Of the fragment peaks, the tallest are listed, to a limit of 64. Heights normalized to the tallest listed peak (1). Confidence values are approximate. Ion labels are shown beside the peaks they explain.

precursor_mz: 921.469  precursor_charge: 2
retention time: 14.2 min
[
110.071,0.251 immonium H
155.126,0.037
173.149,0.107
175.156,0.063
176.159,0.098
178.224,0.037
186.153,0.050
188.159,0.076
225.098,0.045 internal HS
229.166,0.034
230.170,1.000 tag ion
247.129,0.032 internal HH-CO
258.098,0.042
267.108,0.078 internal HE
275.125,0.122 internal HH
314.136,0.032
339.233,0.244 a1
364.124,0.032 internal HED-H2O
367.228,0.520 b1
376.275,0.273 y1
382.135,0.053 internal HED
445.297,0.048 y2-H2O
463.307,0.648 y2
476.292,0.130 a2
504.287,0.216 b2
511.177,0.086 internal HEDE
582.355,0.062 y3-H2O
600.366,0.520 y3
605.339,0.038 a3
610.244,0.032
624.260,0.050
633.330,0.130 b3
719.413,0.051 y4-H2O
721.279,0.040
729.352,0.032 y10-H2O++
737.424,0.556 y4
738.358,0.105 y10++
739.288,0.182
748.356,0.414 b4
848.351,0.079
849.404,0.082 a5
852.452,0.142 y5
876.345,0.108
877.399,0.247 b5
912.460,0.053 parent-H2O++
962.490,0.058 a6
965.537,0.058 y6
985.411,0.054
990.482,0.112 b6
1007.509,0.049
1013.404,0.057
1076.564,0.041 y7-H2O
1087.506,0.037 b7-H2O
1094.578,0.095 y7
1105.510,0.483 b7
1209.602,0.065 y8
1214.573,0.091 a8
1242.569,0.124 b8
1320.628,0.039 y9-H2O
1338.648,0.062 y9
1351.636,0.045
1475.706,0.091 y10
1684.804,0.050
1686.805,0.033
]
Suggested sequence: (tmt)-HHEDEIDHHSK(tmt) [secure, 99%]
Mods: a TMT 6/10/11-plex tag on the N-terminus and a TMT 6/10/11-plex tag on K11; Chemical formula: C73[13C]8H122N22[15N]2O25; Matched intensity: 85%; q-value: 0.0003; Neutral mass: 1840.923 Da

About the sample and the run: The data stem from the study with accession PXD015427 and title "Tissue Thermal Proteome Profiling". Taxonomy: Rattus norvegicus. Heated tissue or blood lysates processed with modified SP3, trypsin digestion, TMT10 labelling; shotgun LC-MS/MS on Q Exactive and Orbitrap Fusion Lumos. The proteins were cleaved with trypsin. MS/MS fragmentation: HCD.